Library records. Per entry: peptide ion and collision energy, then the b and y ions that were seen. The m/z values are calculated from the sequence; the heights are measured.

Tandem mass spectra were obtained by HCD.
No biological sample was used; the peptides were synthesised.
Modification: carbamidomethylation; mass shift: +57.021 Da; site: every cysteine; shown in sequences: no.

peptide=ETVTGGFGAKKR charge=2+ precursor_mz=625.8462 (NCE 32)
[
- 175.119 <275> "y1"
- 231.098 <171> "b2"
- 410.743 <254> "y8^2"
- 461.267 <441> "y9^2"
- 510.801 <240> "y10^2"
- 559.367 <297> "y5"
- 561.325 <136> "y11^2"
- 706.436 <175> "y6"
- 763.457 <185> "y7"
- 820.479 <746> "y8"
- 921.526 <999> "y9"
- 1020.595 <343> "y10"
]

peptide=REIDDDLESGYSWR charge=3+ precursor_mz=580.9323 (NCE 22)
[
- 175.119 <40> "y1"
- 286.151 <8> "b2"
- 306.150 <50> "y4^2"
- 315.148 <6> "b5^2"
- 334.661 <16> "y5^2"
- 361.198 <78> "y2"
- 372.662 <67> "b6^2"
- 378.177 <187> "y6^2"
- 399.235 <38> "b3"
- 429.204 <119> "b7^2"
- 442.698 <45> "y7^2"
- 448.230 <321> "y3"
- 493.725 <183> "b8^2"
- 499.241 <22> "y8^2"
- 514.262 <45> "b4"
- 537.241 <81> "b9^2"
- 556.754 <78> "y9^2"
- 565.752 <16> "b10^2"
- 611.294 <261> "y4"
- 629.289 <66> "b5"
- 647.283 <9> "b11^2"
- 668.315 <465> "y5"
- 690.799 <14> "b12^2"
- 744.316 <999> "b6"
- 755.347 <839> "y6"
- 857.400 <606> "b7"
- 884.390 <262> "y7"
- 986.443 <229> "b8"
- 997.474 <7> "y8"
- 1073.475 <13> "b9"
- 1112.501 <8> "y9"
- 1130.496 <57> "b10"
]

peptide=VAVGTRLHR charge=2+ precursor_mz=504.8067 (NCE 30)
[
- 171.113 <328> "b2"
- 175.119 <999> "y1"
- 270.181 <28> "b3"
- 312.178 <26> "y2"
- 370.220 <32> "y6^2"
- 425.262 <75> "y3"
- 455.272 <136> "y8^2"
- 584.352 <37> "b6"
- 697.436 <67> "b7"
- 834.494 <756> "b8"
]

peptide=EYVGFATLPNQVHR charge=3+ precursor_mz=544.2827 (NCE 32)
[
- 175.119 <69> "y1"
- 293.113 <132> "b2"
- 312.178 <61> "y2"
- 327.178 <9> "y5^2"
- 375.704 <405> "y6^2"
- 392.182 <7> "b3"
- 411.246 <43> "y3"
- 432.246 <90> "y7^2"
- 449.203 <4> "b4"
- 482.770 <44> "y8^2"
- 518.288 <93> "y9^2"
- 539.305 <40> "y4"
- 591.823 <28> "y10^2"
- 596.271 <6> "b5"
- 620.333 <82> "y11^2"
- 653.348 <76> "y5"
- 669.867 <17> "y12^2"
- 750.401 <999> "y6"
- 751.399 <311> "y13^2"
- 863.485 <115> "y7"
- 964.532 <98> "y8"
- 1035.569 <44> "y9"
- 1239.659 <6> "y11"
]

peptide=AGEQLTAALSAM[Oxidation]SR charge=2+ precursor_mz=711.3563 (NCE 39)
[
- 129.066 <534> "b2"
- 175.119 <279> "y1"
- 258.108 <999> "b3"
- 262.151 <199> "y2"
- 386.167 <363> "b4"
- 409.186 <56> "y3"
- 462.234 <14> "y9^2"
- 480.223 <114> "y4"
- 499.251 <79> "b5"
- 567.255 <351> "y5"
- 600.299 <26> "b6"
- 671.336 <27> "b7"
- 680.340 <295> "y6"
- 742.373 <13> "b8"
- 751.377 <330> "y7"
- 822.414 <305> "y8"
- 923.461 <427> "y9"
- 1036.546 <112> "y10"
- 1164.604 <10> "y11"
]

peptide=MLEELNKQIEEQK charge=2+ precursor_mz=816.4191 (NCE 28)
[
- 147.113 <382> "y1"
- 245.132 <753> "b2"
- 275.171 <658> "y2"
- 374.174 <454> "b3"
- 404.214 <447> "y3"
- 503.217 <509> "b4"
- 533.257 <684> "y4"
- 565.314 <105> "y9^2"
- 614.816 <35> "b10^2"
- 616.301 <225> "b5"
- 629.836 <434> "y10^2"
- 646.341 <405> "y5"
- 679.337 <91> "b11^2"
- 694.357 <999> "y11^2"
- 730.344 <150> "b6"
- 750.899 <418> "y12^2"
- 774.399 <449> "y6"
- 858.439 <150> "b7"
- 902.494 <430> "y7"
- 986.498 <333> "b8"
- 1016.537 <879> "y8"
- 1099.582 <325> "b9"
- 1129.621 <482> "y9"
- 1228.624 <278> "b10"
- 1258.664 <349> "y10"
- 1357.667 <300> "b11"
- 1387.706 <295> "y11"
- 1485.725 <74> "b12"
]

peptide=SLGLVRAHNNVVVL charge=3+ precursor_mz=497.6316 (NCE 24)
[
- 132.102 <500> "y1"
- 201.123 <61> "b2"
- 231.170 <193> "y2"
- 258.145 <51> "b3"
- 349.221 <8> "b7^2"
- 474.772 <23> "b9^2"
- 531.794 <232> "b10^2"
- 581.328 <884> "b11^2"
- 617.375 <77> "y11^2"
- 630.862 <999> "b12^2"
- 645.886 <63> "y12^2"
- 680.396 <395> "b13^2"
- 697.436 <14> "b7"
- 834.494 <20> "b8"
]

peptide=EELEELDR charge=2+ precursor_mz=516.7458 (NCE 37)
[
- 175.119 <999> "y1"
- 259.092 <268> "b2"
- 290.146 <177> "y2"
- 372.177 <114> "b3"
- 403.230 <350> "y3"
- 532.273 <480> "y4"
- 661.315 <541> "y5"
- 774.399 <390> "y6"
- 903.442 <31> "y7"
]

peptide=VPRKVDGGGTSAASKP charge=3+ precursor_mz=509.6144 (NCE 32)
[
- 116.071 <999> "y1"
- 244.166 <81> "y2"
- 290.700 <71> "b5^2"
- 348.214 <830> "b6^2"
- 376.724 <67> "b7^2"
- 473.272 <77> "y5"
- 481.325 <56> "b4"
- 527.786 <156> "b11^2"
- 560.304 <93> "y6"
- 563.304 <451> "b12^2"
- 580.393 <98> "b5"
- 598.823 <564> "b13^2"
- 642.339 <525> "b14^2"
- 695.420 <187> "b6"
- 706.386 <367> "b15^2"
- 714.384 <88> "y15^2"
- 718.373 <57> "y8"
- 832.416 <325> "y10"
- 1125.601 <66> "b12"
- 1196.638 <120> "b13"
]

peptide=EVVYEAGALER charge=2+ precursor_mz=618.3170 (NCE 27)
[
- 175.119 <52> "y1"
- 229.118 <553> "b2"
- 304.162 <31> "y2"
- 328.187 <194> "b3"
- 373.196 <3> "y7^2"
- 417.246 <55> "y3"
- 454.727 <68> "y8^2"
- 488.283 <65> "y4"
- 491.250 <29> "b4"
- 504.261 <30> "y9^2"
- 545.304 <413> "y5"
- 616.341 <719> "y6"
- 620.293 <17> "b5"
- 691.330 <7> "b6"
- 745.384 <725> "y7"
- 748.351 <3> "b7"
- 819.388 <3> "b8"
- 908.447 <999> "y8"
- 1007.516 <514> "y9"
- 1106.584 <5> "y10"
]

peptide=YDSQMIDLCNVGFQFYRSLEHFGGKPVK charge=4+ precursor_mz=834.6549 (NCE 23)
[
- 147.113 <162> "y1"
- 279.098 <947> "b2"
- 343.234 <78> "y3"
- 366.130 <215> "b3"
- 435.253 <79> "y8^2"
- 494.188 <281> "b4"
- 556.317 <36> "y10^2"
- 585.372 <120> "y6"
- 598.321 <32> "y15^3"
- 625.229 <380> "b5"
- 647.344 <54> "y16^3"
- 666.351 <139> "y17^3"
- 732.440 <87> "y7"
- 737.388 <145> "y19^3"
- 738.313 <152> "b6"
- 759.415 <166> "y13^2"
- 790.732 <346> "y20^3"
- 828.427 <394> "y21^3"
- 832.949 <76> "y14^2"
- 853.340 <76> "b7"
- 866.769 <999> "y22^3"
- 904.464 <924> "y23^3"
- 948.144 <837> "y24^3"
- 970.513 <98> "y16^2"
- 999.023 <368> "y17^2"
- 1019.841 <293> "y26^3"
- 1048.557 <115> "y18^2"
- 1058.183 <78> "y27^3"
- 1105.579 <96> "y19^2"
- 1185.594 <147> "y20^2"
- 1299.650 <101> "y22^2"
]

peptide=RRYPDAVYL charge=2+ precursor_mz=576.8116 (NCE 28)
[
- 132.102 <19> "y1"
- 295.165 <187> "y2"
- 313.210 <34> "b2"
- 344.680 <999> "b5^2"
- 380.198 <59> "b6^2"
- 394.234 <18> "y3"
- 429.733 <184> "b7^2"
- 476.273 <21> "b3"
- 511.264 <321> "b8^2"
- 677.350 <27> "y6"
- 688.353 <37> "b5"
- 858.458 <59> "b7"
]

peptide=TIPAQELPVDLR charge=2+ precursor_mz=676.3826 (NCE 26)
[
- 175.119 <26> "y1"
- 215.139 <58> "b2"
- 288.203 <121> "y2"
- 312.192 <4> "b3"
- 403.230 <8> "y3"
- 485.272 <35> "y8^2"
- 511.287 <18> "b5"
- 520.790 <8> "y9^2"
- 569.317 <999> "y10^2"
- 599.351 <180> "y5"
- 640.330 <11> "b6"
- 712.435 <49> "y6"
- 753.414 <8> "b7"
- 841.478 <55> "y7"
- 969.536 <47> "y8"
- 1040.573 <22> "y9"
- 1137.626 <96> "y10"
]

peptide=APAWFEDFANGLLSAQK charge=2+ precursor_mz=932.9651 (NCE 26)
[
- 147.113 <492> "y1"
- 169.097 <426> "b2"
- 240.134 <504> "b3"
- 426.214 <438> "b4"
- 433.241 <869> "y4"
- 573.282 <325> "b5"
- 716.430 <282> "y7"
- 897.446 <366> "y16^2"
- 901.510 <512> "y9"
- 1163.605 <607> "y11"
- 1292.648 <446> "y12"
- 1439.717 <999> "y13"
]